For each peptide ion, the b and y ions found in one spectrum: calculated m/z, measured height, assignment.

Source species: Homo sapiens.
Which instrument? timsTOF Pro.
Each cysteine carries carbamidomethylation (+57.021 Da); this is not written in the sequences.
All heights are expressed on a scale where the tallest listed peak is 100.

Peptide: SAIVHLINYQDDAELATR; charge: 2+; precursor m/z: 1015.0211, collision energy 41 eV
347.204, 100.0 "y3"
460.288, 49.5 "y4"
508.288, 10.8 "b5"
621.372, 52.7 "b6"
660.367, 77.4 "y6"
734.456, 37.6 "b7"
775.394, 14.0 "y7"
848.499, 32.3 "b8"
1011.562, 39.8 "b9"
1018.480, 45.2 "y9"
1181.543, 20.4 "y10"
1295.586, 28.0 "y11"
1408.670, 14.0 "y12"
1658.813, 44.1 "y14"

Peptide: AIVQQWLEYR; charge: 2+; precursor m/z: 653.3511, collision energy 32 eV
284.197, 27.7 "b3"
338.182, 100.0 "y2"
412.255, 55.4 "b4"
467.225, 42.2 "y3"
540.314, 67.5 "b5"
580.309, 66.3 "y4"
766.388, 73.5 "y5"
894.447, 33.7 "y6"
1022.505, 71.1 "y7"
1121.574, 81.9 "y8"

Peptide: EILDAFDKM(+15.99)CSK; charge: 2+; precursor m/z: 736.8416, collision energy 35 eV
243.134, 69.8 "b2"
394.175, 51.2 "y3"
471.245, 100.0 "b4"
541.211, 55.8 "y4"
542.282, 36.0 "b5"
669.306, 74.4 "y5"
689.350, 26.7 "b6"
784.333, 25.6 "y6"
931.401, 33.7 "y7"
1002.438, 87.2 "y8"
1117.465, 23.3 "y9"
1230.549, 14.0 "y10"

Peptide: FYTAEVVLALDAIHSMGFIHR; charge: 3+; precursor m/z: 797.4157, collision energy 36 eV
311.139, 23.8 "b2"
312.178, 65.5 "y2"
492.745, 51.2 "y8++"
584.806, 67.9 "y10++"
629.352, 44.0 "y5"
642.319, 82.1 "y11++"
711.335, 51.2 "b6"
734.380, 67.9 "y13++"
760.392, 23.8 "y6"
790.922, 82.1 "y14++"
840.456, 33.3 "y15++"
847.424, 25.0 "y7"
889.990, 47.6 "y16++"
954.512, 40.5 "y17++"
984.483, 10.7 "y8"
990.030, 27.4 "y18++"
1040.554, 100.0 "y19++"
1168.604, 11.9 "y10"
1283.631, 40.5 "y11"
1467.753, 69.0 "y13"
1679.905, 38.1 "y15"

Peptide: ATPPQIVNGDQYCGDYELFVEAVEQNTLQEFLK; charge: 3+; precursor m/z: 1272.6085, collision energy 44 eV
407.265, 54.1 "y3"
495.256, 14.8 "b5"
536.308, 96.7 "y4"
608.340, 16.4 "b6"
664.366, 49.2 "y5"
707.409, 75.4 "b7"
777.451, 65.6 "y6"
824.433, 88.5 "y14++"
954.509, 100.0 "y16++"
992.541, 14.8 "y8"
1120.600, 98.3 "y9"
1249.642, 88.5 "y10"
1284.622, 55.8 "b12"
1348.711, 59.0 "y11"
1419.748, 18.0 "y12"
1469.676, 18.0 "y24++"
1548.790, 16.4 "y13"
1555.208, 18.0 "y26++"

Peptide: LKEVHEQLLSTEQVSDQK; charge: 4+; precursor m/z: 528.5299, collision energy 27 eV
275.171, 43.6 "y2"
368.703, 23.5 "b6++"
371.229, 38.0 "b3"
432.732, 39.1 "b7++"
470.297, 27.4 "b4"
477.230, 100.0 "y4"
489.274, 44.7 "b8++"
545.816, 83.8 "b9++"
576.299, 41.3 "y5"
589.332, 11.7 "b10++"
607.356, 14.0 "b5"
704.357, 37.4 "y6"
704.378, 19.0 "b12++"
833.400, 22.9 "y7"
864.457, 21.2 "b7"
977.541, 27.4 "b8"
999.511, 12.9 "y17++"
1090.625, 42.5 "b9"
1177.658, 12.3 "b10"

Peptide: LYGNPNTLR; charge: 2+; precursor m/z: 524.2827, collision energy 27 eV
277.155, 17.1 "b2"
334.176, 67.5 "b3"
389.251, 37.6 "y3"
448.219, 54.7 "b4"
600.346, 100.0 "y5"
714.389, 18.8 "y6"
771.411, 56.4 "y7"
934.474, 64.1 "y8"

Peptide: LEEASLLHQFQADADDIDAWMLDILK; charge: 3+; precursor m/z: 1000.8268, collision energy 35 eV
260.197, 85.9 "y2"
373.281, 69.4 "y3"
443.214, 27.1 "b4"
488.308, 89.4 "y4"
530.246, 24.7 "b5"
601.392, 67.0 "y5"
648.833, 100.0 "b11++"
684.351, 68.2 "b12++"
732.432, 62.4 "y6"
741.865, 10.6 "b13++"
756.414, 60.0 "b7"
777.383, 77.6 "b14++"
834.897, 40.0 "b15++"
892.410, 32.9 "b16++"
918.512, 36.5 "y7"
948.952, 15.3 "b17++"
989.549, 12.9 "y8"
1006.466, 12.9 "b18++"
1041.984, 25.9 "b19++"
1104.576, 64.7 "y9"
1123.033, 47.1 "y19++"
1135.024, 11.8 "b20++"
1168.600, 47.1 "b10"
1200.544, 70.6 "b21++"
1217.660, 21.2 "y10"
1236.117, 63.5 "y21++"
1257.086, 63.5 "b22++"
1296.658, 22.4 "b11"
1314.600, 23.5 "b23++"
1315.152, 40.0 "y23++"
1332.687, 42.4 "y11"
1367.695, 37.6 "b12"
1371.142, 49.4 "b24++"
1379.673, 70.6 "y24++"
1447.714, 10.6 "y12"
1482.722, 11.8 "b13"
1633.778, 21.2 "y14"